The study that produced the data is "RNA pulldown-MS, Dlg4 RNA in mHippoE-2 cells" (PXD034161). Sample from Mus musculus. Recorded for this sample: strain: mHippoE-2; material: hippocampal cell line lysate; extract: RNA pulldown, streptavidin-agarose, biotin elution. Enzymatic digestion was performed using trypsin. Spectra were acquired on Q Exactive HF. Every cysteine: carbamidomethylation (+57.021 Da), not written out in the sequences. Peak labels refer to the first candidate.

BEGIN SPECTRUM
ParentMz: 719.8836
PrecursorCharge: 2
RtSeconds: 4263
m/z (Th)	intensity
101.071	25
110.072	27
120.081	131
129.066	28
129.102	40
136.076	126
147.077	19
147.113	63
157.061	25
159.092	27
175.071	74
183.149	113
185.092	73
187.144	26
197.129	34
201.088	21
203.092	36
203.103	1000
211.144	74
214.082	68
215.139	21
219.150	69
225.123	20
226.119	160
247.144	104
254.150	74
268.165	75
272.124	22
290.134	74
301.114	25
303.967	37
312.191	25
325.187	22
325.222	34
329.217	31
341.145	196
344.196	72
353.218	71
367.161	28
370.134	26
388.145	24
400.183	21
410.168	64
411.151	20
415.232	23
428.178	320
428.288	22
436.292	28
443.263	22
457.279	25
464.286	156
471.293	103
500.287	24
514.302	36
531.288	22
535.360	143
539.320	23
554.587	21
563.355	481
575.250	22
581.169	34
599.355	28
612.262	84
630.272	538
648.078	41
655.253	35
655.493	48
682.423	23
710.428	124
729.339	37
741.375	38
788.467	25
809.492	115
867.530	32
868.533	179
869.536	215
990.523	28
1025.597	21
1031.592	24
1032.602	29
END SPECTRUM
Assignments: 203.10 y2 +PS, 290.13 y3 +S, 630.27 y6 +PQD, 729.34 y7 +V, 247.14 b2 +FV, 344.20 b3 +P, 457.28 b4 +I, 514.30 b5 +G, 710.43 b7 +PV, 809.49 b8 +V, 185.09 y2-H2O, 272.12 y3-H2O, 612.26 y6-H2O, 219.15 a2, 682.42 a7, 254.15 int(GPV), 268.17 int(PIG), 325.19 int(VPQ), 341.15 int(PQD), 353.22 int(GPVV), 428.18 int(PQDS), 464.29 int(PIGPV), 563.36 int(PIGPVV), 101.07 Imm-Q, 120.08 Imm-F
Ranked matches: {"FVPIGPVVPQDSPS": "secure, 99%"}
Elemental formula: C67H103N15O20 | Calculated mass: 1437.7504 Da | Observed mass: 1437.753 Da | Order not shown by the fragments: F1-V2, P6-V7, P9-D11, P13-S14